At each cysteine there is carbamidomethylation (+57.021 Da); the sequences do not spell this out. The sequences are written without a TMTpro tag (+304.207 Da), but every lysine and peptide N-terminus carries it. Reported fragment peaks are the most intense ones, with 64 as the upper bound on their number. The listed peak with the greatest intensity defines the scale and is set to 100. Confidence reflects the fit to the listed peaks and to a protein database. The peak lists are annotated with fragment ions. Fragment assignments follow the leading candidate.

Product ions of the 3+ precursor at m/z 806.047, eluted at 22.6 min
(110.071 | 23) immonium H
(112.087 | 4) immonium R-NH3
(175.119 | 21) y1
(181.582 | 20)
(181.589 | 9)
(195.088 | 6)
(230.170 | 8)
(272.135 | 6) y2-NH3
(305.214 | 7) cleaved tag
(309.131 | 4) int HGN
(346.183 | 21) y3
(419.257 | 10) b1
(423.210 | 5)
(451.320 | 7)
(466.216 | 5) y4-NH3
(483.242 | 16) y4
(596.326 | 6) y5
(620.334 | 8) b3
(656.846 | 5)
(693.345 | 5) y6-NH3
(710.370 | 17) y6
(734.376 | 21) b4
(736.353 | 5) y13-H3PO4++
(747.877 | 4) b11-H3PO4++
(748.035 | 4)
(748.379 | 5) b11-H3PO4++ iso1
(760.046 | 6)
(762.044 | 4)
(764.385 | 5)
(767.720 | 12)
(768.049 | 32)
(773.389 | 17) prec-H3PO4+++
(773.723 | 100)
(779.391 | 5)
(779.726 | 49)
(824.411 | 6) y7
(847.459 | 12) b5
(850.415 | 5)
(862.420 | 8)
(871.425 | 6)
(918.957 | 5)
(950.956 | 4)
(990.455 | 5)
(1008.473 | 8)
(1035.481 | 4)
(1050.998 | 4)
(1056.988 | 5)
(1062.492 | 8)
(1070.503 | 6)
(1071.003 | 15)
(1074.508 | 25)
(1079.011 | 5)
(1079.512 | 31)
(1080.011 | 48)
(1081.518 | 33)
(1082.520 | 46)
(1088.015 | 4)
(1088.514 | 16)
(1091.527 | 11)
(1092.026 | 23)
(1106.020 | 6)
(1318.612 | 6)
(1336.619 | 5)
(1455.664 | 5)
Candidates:
1. NSNNIHGNRNS[Phospho]NNIHGNR (0.99)
Modified residues: phosphorylation on S11
Bonds covered: 10 of 17
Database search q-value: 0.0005
Organism: Plasmodium falciparum
Precursor neutral mass: 2415.119 Da
Order not shown by the fragments: S2-N3, H6-S11, G16-N17

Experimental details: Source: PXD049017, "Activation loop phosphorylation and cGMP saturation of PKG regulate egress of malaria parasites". Species sampled: Plasmodium falciparum 3D7. Digestion protease: trypsin. The measurements used Orbitrap Eclipse as the mass spectrometer and HCD for fragmentation.